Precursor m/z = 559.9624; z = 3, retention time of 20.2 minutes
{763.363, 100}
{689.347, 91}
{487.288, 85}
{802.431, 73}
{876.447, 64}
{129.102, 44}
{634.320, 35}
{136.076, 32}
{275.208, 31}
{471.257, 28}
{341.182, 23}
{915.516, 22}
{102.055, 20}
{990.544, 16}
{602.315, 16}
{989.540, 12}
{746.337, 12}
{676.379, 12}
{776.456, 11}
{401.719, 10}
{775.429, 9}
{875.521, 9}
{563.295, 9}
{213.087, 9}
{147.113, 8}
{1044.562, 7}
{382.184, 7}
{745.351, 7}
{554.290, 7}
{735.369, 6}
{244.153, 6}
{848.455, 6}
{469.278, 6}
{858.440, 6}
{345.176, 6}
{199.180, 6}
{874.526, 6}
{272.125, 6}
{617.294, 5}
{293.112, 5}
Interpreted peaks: Imm-E = 102.055; y1-H2O = 129.102; Imm-Y = 136.076; y1 = 147.113; int. DP = 213.087; int. AAE = 272.125; y2 = 275.208; int. YE = 293.112; int. PDK = 341.182; y6++ = 345.176; b7++ = 382.184; y7++ = 401.719; y4-H2O = 469.278; b5 = 471.257; y4 = 487.288; prec-NH3+++ = 554.290; y5 = 602.315; b6-NH3 = 617.294; b6 = 634.320; y6 = 689.347; a7 = 735.369; b7-H2O = 745.351; b7-NH3 = 746.337; b7 = 763.363; y7 = 802.431; a8 = 848.455; b8-H2O = 858.440; b8 = 876.447; y8 = 915.516; b9 = 989.540; y9 = 1044.562
Ranked matches:
1. KAAEAYEILSDPDKK, 0.99
Formula: C74H120N18O26
Calculated monoisotopic mass: 1676.8621 Da
Error: +1.9 ppm
Neutral mass: 1676.865 Da

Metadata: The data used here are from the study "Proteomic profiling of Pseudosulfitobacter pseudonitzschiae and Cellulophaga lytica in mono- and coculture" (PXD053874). Species listed for the study: Cellulophaga lytica and Pseudosulfitobacter pseudonitzschiae. Sample details: material: cells from agar colonies; medium: RMAR agar (1.2% agar). Digestion protease: trypsin. Which instrument and fragmentation? Orbitrap Exploris 480 and HCD.